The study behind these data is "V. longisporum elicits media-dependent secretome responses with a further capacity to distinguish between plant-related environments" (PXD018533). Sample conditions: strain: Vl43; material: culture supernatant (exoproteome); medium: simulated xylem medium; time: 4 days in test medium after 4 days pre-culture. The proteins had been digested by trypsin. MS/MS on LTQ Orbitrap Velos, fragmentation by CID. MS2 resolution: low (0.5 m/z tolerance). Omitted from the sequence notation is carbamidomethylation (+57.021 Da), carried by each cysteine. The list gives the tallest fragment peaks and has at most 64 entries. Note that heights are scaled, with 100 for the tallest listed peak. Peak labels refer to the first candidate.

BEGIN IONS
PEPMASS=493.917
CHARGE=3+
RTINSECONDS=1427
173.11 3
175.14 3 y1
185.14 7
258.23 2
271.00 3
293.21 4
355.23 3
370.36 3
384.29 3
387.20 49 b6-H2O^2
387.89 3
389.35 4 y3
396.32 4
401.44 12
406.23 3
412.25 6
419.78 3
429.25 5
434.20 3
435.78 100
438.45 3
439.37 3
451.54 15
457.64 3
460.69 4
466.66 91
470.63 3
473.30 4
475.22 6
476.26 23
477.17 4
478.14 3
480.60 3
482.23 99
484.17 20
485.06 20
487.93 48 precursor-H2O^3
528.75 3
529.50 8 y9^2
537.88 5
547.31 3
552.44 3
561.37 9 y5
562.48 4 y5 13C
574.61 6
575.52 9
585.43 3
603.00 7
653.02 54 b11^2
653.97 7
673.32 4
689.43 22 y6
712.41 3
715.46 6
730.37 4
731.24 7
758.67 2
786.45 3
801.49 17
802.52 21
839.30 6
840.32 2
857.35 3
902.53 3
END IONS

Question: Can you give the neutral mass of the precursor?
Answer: It is 1478.729 Da, since (m/z − 1.00728) × 3 gives that value.

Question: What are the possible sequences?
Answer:
- QFM(+15.99)RPDQATLTR | 99%

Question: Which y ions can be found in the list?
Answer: y1, y3, y5, y6 and y9.

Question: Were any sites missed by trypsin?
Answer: No.

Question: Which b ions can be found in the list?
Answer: b11.